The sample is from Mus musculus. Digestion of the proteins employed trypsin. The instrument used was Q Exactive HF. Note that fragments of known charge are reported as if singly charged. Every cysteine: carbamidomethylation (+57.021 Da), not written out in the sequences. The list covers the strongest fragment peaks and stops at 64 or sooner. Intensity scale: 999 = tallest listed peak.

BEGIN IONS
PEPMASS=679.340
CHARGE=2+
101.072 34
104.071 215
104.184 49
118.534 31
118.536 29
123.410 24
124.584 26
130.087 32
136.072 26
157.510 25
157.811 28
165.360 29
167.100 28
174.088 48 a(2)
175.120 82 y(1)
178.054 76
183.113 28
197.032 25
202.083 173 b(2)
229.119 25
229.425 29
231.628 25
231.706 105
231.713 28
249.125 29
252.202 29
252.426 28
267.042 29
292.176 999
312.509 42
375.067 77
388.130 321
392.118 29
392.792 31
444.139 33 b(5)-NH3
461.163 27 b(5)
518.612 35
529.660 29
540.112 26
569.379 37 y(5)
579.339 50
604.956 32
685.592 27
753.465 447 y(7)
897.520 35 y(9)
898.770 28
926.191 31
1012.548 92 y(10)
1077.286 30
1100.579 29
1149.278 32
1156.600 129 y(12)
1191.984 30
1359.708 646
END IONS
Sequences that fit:
#1 NSGSDGSPSPLLAR (strong, 90%)
Elemental formula: C55H92N18O22; Cleavages seen: 6 of 13; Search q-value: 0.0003; Protein match: Nck-associated protein 5-like (Nckap5l, Q6GQX2); Observed mass: 1356.665 Da; Residues the ladder does not order: N1-S2, G3-S4, G6-S7, P8-S9, P10-A13